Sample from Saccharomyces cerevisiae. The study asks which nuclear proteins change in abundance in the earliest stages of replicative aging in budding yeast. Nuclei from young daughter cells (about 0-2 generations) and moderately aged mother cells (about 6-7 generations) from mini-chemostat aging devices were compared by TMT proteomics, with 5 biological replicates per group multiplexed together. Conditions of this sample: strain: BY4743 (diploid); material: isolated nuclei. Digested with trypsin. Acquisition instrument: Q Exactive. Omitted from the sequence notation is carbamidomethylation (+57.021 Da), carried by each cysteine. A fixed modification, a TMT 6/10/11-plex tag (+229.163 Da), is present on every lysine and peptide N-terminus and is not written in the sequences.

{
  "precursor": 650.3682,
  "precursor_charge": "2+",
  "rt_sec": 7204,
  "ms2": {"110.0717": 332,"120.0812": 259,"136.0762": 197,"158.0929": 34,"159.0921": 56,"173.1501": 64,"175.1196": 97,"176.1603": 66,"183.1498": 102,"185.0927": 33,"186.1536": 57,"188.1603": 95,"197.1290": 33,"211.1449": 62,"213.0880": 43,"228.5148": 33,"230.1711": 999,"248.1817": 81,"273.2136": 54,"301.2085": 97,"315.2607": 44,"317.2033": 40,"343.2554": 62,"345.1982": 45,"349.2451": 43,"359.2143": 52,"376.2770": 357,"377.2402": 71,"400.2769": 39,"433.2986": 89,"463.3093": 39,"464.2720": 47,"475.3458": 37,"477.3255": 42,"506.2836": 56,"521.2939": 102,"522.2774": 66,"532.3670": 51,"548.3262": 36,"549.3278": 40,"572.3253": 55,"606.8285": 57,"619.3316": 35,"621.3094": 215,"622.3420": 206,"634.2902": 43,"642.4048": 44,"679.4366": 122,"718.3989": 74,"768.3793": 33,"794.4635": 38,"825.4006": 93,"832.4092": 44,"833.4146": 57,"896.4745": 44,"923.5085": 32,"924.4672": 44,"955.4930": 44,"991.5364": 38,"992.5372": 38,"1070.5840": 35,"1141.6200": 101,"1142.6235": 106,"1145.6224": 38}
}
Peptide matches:
1. FEDFGVK (99%)
Formula: C56[13C]8H96N10[15N]2O16
Calculated monoisotopic mass: 1298.7276 Da
Precursor mass error: -4.4 ppm
Intensity explained: 43%
Backbone bonds with an ion: 6 of 6
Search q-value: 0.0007
Organism: Saccharomyces cerevisiae
Observed mass: 1298.722 Da
Cleavage: one end was not made by the enzyme
Explained peaks: 120.0812 = immonium F, 230.1711 = tag ion, 349.2451 = a1, 376.2770 = y1, 377.2402 = b1, 475.3458 = y2, 506.2836 = b2, 532.3670 = y3, 621.3094 = b3, 679.4366 = y4, 768.3793 = b4, 794.4635 = y5, 825.4006 = b5, 896.4745 = a6, 923.5085 = y6, 924.4672 = b6